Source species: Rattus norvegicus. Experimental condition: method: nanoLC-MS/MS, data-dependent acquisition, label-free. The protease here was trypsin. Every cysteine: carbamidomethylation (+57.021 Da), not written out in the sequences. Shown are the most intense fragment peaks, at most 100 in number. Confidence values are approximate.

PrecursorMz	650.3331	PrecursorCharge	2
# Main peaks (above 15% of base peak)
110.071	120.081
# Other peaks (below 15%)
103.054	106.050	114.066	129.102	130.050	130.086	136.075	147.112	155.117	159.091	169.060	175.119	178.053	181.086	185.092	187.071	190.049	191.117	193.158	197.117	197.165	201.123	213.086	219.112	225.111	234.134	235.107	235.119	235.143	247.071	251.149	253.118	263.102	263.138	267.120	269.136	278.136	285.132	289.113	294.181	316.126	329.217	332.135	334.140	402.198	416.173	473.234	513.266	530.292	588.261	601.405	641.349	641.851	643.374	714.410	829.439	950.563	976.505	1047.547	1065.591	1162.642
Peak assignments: y1 +S = 106.050, y2 +F = 253.118, b3 +KIS = 329.217, b5 +SN = 530.292, b6 +L = 643.374, b7 +A = 714.410, b8 +D = 829.439, b9 +F = 976.505, b10 +A = 1047.547, y2-H2O = 235.107, b5-NH3 = 513.266, internal AD = 187.071, internal FA-CO = 191.117, internal IS = 201.123, internal FA = 219.112, internal DF = 263.102, internal SSN = 289.113, internal ADF = 334.140, internal ISSN = 402.198, imm. F = 120.081
Putative peptide: KISSNLADFAFS (high)
Molecular formula: C59H90N14O19
Mass error: +0.8 ppm
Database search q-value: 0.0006
Precursor neutral mass: 1298.652 Da
Stretches of unproven order: K1-S3, S4-N5